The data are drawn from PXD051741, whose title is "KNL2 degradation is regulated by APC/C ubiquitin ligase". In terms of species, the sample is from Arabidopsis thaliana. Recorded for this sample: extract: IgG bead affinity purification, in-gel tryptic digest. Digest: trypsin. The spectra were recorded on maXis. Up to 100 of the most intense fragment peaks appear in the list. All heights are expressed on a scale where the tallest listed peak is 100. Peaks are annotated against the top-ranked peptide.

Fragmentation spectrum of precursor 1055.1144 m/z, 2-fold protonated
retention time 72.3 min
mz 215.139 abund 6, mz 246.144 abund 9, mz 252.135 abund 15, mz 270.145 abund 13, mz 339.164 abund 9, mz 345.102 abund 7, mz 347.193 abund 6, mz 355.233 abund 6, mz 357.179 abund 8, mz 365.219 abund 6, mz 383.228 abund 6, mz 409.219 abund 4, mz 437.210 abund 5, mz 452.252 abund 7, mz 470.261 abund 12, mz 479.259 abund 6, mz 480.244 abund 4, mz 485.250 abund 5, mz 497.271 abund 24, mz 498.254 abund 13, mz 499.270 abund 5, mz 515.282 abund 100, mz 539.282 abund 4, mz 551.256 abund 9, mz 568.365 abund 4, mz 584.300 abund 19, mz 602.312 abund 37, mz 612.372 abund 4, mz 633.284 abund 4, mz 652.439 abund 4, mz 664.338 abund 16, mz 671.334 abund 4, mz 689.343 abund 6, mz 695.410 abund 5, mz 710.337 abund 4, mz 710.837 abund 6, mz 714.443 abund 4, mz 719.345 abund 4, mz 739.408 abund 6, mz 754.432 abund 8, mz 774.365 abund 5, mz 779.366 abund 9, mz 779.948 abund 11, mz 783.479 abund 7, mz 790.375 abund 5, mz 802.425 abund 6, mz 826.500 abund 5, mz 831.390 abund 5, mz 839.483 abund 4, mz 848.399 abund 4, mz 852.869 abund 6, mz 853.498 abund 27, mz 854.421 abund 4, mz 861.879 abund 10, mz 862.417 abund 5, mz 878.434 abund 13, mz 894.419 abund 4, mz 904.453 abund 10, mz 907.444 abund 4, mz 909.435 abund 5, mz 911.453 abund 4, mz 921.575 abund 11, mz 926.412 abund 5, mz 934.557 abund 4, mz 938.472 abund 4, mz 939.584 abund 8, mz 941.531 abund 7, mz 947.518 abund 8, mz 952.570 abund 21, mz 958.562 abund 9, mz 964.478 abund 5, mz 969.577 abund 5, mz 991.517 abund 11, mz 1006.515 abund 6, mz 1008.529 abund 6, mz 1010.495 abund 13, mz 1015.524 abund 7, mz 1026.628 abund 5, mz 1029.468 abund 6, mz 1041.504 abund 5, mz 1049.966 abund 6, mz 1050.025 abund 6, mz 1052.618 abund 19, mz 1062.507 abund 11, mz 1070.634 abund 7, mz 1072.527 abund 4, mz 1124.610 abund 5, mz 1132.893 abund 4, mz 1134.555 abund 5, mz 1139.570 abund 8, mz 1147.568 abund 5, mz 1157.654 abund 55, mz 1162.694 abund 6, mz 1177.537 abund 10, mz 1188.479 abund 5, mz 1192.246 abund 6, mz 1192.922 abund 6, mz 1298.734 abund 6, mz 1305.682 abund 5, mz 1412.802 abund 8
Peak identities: y9 at 947.518, y11 at 1157.654, y14 at 1412.802, b5 at 568.365, b7 at 754.432, b8 at 853.498, b9 at 952.570, b11 at 1162.694, b9-H2O at 934.557
Peptide call: ILVIEEGVVPIPIIGADAYK
Probability correct: 90%
Theoretical neutral mass: 2108.2133 Da | Precursor mass error: +0.5 ppm | Explained intensity: 15% | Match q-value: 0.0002 | Measured neutral mass: 2108.214 Da